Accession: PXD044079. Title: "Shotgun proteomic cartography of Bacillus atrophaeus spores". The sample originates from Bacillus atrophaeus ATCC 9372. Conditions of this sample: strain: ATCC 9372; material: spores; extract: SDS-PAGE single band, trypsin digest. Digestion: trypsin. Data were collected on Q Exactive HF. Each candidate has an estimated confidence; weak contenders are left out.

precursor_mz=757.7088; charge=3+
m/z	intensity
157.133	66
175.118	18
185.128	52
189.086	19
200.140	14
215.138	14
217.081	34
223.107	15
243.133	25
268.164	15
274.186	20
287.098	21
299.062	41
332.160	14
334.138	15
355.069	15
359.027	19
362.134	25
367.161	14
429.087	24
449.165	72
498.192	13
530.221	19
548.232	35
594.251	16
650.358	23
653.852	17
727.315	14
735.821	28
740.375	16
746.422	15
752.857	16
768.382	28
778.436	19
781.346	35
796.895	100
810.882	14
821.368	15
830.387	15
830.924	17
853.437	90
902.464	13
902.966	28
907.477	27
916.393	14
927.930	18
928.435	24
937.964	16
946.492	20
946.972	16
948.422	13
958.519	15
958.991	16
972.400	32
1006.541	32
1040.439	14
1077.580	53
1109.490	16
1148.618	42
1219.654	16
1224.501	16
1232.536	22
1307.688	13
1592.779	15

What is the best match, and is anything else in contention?
DTYSVIGGGDSAAAVEKFGLADK
ID confidence: 0.99
Next best: n/a

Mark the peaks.
650.358: y6; 778.436: y7; 907.477: y8; 1006.541: y9; 1077.580: y10; 1148.618: y11; 1219.654: y12; 653.852: y13++; 768.382: y16++; 1592.779: y17; 796.895: y17++; 853.437: y18++; 902.966: y19++; 946.492: y20++; 217.081: b2; 243.133: y5-H2O++; 937.964: y20-NH3++; 362.134: b3-H2O; 449.165: b4-H2O; 548.232: b5-H2O; 189.086: a2; 157.133: int LA-CO; 185.128: int LA; 287.098: int GGGD

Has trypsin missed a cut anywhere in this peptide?
The chain stayed uncut after K17, which makes 1.

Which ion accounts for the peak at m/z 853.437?
m/z: 853.437 | Ion: y18++ | Description: the last 18 residues (IGGGDSAAAVEKFGLADK), charge 2+

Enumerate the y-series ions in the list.
y6, y7, y8, y9, y10, y11, y12, y13, y16, y17, y18, y19 and y20.